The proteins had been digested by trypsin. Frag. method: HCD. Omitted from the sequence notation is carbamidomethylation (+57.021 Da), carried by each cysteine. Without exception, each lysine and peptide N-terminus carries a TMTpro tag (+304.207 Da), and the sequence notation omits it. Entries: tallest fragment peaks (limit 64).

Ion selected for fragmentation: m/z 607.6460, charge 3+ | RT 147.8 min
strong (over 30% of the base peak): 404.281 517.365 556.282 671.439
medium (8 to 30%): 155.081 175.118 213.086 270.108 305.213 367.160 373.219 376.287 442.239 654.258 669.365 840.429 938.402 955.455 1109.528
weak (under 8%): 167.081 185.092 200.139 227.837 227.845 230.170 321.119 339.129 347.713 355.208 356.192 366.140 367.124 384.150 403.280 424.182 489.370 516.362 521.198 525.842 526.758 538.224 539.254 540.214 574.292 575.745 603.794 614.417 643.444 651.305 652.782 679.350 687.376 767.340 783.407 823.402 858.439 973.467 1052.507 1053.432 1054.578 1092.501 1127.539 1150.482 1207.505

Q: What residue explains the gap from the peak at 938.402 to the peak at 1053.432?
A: For a gap of 115.030, the match is aspartate (D), with residue mass 115.027.

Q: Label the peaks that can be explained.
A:
- y1+, 175.12
- y3+, 373.22
- y4+, 540.21
- y5+, 654.26
- y6+, 767.34
- y8+, 938.40
- y9+, 1053.43
- y10+, 1150.48
- y10++, 575.75
- y11+, 1207.51
- y12++, 652.78
- b1+, 404.28
- b2+, 517.37
- b3+, 614.42
- b4+, 671.44
- b8+, 1054.58
- y3-H2O+, 355.21
- y3-NH3+, 356.19
- y4-H3PO4+, 442.24
- y5-H3PO4+, 556.28
- y6-H3PO4+, 669.37
- y7-H3PO4+, 783.41
- y8-H3PO4+, 840.43
- y9-H3PO4+, 955.46
- y10-H3PO4+, 1052.51
- y10-H3PO4++, 526.76
- y11-H3PO4+, 1109.53
- y12-H3PO4++, 603.79
- a1+, 376.29
- a2+, 489.37
- a4+, 643.44
- int PG, 155.08
- int PD-CO, 185.09
- int PD, 213.09
- int GPD, 270.11
- int PGPD, 367.16
- int PDGN, 384.15
- int PGPDG, 424.18
- int PGPDGN, 538.22
- cleaved tag, 305.21

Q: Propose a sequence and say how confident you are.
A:
1. VLPGPDGNINS(ph)PTR, near certain

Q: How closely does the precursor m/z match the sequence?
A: The theoretical value, m/z 607.6457, yields a relative error of +0.4 ppm.

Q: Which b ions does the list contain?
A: b1, b2, b3, b4 and b8.

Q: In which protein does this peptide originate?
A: Pogo transposable element with ZNF domain (POGZ, Q7Z3K3), residues 1328 to 1341.

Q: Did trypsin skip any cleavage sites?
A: Zero missed sites.